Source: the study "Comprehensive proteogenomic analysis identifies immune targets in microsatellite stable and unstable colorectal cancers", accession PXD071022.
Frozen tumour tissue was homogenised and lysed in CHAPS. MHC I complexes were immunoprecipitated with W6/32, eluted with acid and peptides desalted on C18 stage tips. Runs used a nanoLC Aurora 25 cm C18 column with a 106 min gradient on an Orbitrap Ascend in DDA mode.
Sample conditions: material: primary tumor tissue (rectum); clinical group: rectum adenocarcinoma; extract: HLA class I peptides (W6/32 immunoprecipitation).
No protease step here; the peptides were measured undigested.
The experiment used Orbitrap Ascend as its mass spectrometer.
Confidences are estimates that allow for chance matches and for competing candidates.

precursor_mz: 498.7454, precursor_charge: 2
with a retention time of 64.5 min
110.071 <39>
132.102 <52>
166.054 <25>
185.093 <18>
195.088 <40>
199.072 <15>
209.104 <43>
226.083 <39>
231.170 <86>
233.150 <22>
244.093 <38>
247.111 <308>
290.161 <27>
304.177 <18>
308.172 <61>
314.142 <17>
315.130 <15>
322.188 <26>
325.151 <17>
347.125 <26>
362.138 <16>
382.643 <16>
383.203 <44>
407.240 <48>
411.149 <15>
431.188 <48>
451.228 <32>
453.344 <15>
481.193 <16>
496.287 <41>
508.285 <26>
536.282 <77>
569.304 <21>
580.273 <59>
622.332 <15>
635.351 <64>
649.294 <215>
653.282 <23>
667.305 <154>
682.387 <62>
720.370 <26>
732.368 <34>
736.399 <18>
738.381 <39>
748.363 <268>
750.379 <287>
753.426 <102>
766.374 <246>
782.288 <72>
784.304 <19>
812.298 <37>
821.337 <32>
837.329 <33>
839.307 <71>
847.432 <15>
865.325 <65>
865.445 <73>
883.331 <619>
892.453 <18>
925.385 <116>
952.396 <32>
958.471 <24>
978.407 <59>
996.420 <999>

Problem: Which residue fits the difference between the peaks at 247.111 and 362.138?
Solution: For a gap of 115.027, the match is aspartate (D), with residue mass 115.027.

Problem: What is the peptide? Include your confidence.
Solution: HGIVEVDPM
Confidence in the match: 0.99

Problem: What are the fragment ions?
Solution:
immonium H 110.071
b2 195.088
y2 247.111
b3-H2O 290.161
b3 308.172
y3 362.138
b4 407.240
a5 508.285
b5 536.282
b6 635.351
b7-H2O 732.368
b7 750.379
b8 847.432
Apparently also in the isolation window: NEASVLHNL, 2+, precursor 498.76. Ions: y1 132.102, b2 244.093, b3 315.130, y3 383.203, y4 496.287, y6 682.387, y7 753.426